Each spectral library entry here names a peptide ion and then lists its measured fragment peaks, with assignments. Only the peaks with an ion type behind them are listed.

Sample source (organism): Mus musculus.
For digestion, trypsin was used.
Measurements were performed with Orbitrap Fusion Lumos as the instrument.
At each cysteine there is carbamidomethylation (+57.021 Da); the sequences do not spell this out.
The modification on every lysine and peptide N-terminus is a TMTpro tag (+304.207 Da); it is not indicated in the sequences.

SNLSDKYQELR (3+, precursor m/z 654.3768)
m_z=101.071 i=22 label=imm(Q)
m_z=102.056 i=19 label=imm(E)
m_z=112.087 i=12 label=imm(R-NH3)
m_z=136.076 i=71 label=imm(Y)
m_z=158.093 i=17 label=y1-NH3
m_z=175.120 i=100 label=y1
m_z=271.177 i=11 label=y2-NH3
m_z=288.205 i=57 label=y2
m_z=305.216 i=36 label=intact tag
m_z=392.246 i=9 label=b1
m_z=506.297 i=23 label=b2
m_z=545.308 i=10 label=y4
m_z=570.845 i=25 label=y6²⁺
m_z=619.374 i=10 label=b3
m_z=627.370 i=19 label=b6²⁺
m_z=708.372 i=20 label=y5
m_z=821.429 i=32 label=b5
m_z=837.463 i=12 label=b9²⁺
Estimated probability: 90%

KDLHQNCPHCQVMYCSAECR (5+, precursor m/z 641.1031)
m_z=101.071 i=18 label=imm(Q)
m_z=104.053 i=23 label=imm(M)
m_z=110.072 i=49 label=imm(H)
m_z=136.076 i=70 label=imm(Y)
m_z=175.120 i=23 label=y1
m_z=207.124 i=16 label=internal PH-CO
m_z=235.119 i=14 label=internal PH
m_z=335.152 i=37 label=y2
m_z=368.235 i=12 label=b4³⁺
m_z=426.777 i=100 label=b2²⁺
m_z=464.194 i=21 label=y3
m_z=483.323 i=27 label=b3²⁺
m_z=483.820 i=27 label=b3²⁺ isotope
m_z=535.226 i=15 label=y4
m_z=551.852 i=24 label=b4²⁺
m_z=580.319 i=40 label=b9³⁺
m_z=622.265 i=63 label=y5
m_z=633.666 i=22 label=b10³⁺
m_z=676.350 i=25 label=b11³⁺
m_z=676.679 i=56 label=b11³⁺ isotope
m_z=752.915 i=20 label=b7²⁺
m_z=782.293 i=53 label=y6
m_z=869.977 i=14 label=b9²⁺
m_z=945.362 i=30 label=y7
m_z=1076.409 i=17 label=y8
Estimated probability: 99%